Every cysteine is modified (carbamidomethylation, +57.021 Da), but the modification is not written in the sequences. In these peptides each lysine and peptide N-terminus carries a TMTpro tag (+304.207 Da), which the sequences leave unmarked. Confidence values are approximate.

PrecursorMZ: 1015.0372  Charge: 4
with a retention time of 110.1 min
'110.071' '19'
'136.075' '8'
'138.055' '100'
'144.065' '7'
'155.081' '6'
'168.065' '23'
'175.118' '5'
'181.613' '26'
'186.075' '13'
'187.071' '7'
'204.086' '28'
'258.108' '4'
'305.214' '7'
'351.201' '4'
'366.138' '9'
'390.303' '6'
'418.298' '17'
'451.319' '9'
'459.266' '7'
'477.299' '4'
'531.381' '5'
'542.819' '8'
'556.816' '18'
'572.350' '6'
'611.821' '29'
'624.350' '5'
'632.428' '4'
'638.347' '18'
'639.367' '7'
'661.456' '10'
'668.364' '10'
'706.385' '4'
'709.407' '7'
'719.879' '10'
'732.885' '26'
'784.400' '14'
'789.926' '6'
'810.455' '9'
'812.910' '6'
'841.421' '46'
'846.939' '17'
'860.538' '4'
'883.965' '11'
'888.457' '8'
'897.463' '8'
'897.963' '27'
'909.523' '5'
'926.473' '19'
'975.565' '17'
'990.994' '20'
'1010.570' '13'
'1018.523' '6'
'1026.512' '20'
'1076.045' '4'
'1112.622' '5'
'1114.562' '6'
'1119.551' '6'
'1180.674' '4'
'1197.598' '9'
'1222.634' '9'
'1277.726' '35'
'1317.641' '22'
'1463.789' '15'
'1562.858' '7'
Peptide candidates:
#1 ILTVEDHYYEGGIGEAVSSAVVGEPGITVTHLAVNR, high, 99%
Modifications: only the fixed ones | Elemental formula: C174[13C]7H287N45[15N]2O58 | Monoisotopic mass: 4056.1129 Da | Intensity explained: 51% | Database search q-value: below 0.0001 | Order not shown by the fragments: V4-E5, S18-V21, G23-E24, G26-I27, A33-N35
Fragment matches: y1 = 175.118, y4 = 459.266, y5 = 572.350, y6 = 709.407, y7 = 810.455, y8 = 909.523, y9 = 1010.570, y11 = 1180.674, y12 = 1277.726, y12²⁺ = 639.367, y14 = 1463.789, y15 = 1562.858, b1 = 418.298, b2 = 531.381, b3 = 632.428, b5 = 860.538, b6 = 975.565, b7 = 1112.622, b7²⁺ = 556.816, b8²⁺ = 638.347, b9²⁺ = 719.879, b10²⁺ = 784.400, b11²⁺ = 812.910, b12²⁺ = 841.421, b13²⁺ = 897.963, b14²⁺ = 926.473, b15²⁺ = 990.994, b16²⁺ = 1026.512, b17²⁺ = 1076.045, a1 = 390.303, PG internal = 155.081, EG internal = 187.071, GEA internal = 258.108, H immonium = 110.071, Y immonium = 136.075, whole tag = 305.214

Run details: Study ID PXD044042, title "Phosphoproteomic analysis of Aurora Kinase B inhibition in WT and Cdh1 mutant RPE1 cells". The biological material was derived from Homo sapiens. Conditions of this sample: strain: RPE1; material: cells; tmt mix: wild type and Cdh1 mutant, barasertib and untreated. Protein cleavage by trypsin. The spectra come from Orbitrap Eclipse, and fragmentation was by HCD.